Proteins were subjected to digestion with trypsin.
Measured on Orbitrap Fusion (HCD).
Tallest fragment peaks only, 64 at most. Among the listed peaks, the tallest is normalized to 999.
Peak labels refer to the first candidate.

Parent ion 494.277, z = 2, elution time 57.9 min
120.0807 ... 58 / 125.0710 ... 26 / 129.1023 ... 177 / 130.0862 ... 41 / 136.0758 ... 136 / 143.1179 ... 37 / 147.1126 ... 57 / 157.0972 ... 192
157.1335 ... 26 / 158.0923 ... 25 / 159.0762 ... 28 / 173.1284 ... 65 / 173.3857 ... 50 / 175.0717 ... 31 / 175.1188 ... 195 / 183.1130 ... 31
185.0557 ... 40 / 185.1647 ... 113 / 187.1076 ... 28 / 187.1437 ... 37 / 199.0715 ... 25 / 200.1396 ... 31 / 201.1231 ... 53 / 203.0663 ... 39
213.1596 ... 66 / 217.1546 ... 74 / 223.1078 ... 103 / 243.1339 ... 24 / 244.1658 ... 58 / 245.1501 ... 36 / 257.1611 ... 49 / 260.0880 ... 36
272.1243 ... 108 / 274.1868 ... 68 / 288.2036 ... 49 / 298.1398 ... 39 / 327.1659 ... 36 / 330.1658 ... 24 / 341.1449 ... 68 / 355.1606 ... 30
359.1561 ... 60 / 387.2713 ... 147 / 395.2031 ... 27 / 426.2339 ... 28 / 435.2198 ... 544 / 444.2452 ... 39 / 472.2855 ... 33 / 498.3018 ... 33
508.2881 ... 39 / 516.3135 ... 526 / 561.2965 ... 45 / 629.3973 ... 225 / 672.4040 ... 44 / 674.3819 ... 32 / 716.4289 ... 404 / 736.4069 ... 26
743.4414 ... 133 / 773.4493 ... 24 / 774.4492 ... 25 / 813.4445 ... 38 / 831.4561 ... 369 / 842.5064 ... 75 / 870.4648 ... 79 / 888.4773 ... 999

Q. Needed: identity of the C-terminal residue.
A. Arginine, R.

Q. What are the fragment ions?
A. 129.1023 is a2 | 157.0972 is b2 | 158.0923 is y1-NH3 | 173.1284 is int SI-CO | 175.0717 is int DS-CO | 175.1188 is y1 | 183.1130 is int SI-H2O | 185.0557 is int DS-H2O | 185.1647 is int IV-CO | 201.1231 is int SI | 203.0663 is int DS | 213.1596 is int IV | 243.1339 is int IE | 257.1611 is y2-NH3 | 260.0880 is int GDS | 272.1243 is b3 | 274.1868 is y2 | 330.1658 is int SIE | 341.1449 is b4-H2O | 359.1561 is b4 | 387.2713 is y3 | 498.3018 is y4-H2O | 516.3135 is y4 | 629.3973 is y5 | 716.4289 is y6 | 831.4561 is y7 | 870.4648 is y8-H2O | 888.4773 is y8

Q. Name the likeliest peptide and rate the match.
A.
1. VGDSIEIVR - 99%

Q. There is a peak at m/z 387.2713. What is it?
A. Ion: y3. m/z: 387.2713. Corresponds to the last 3 residues (IVR), charge 1+.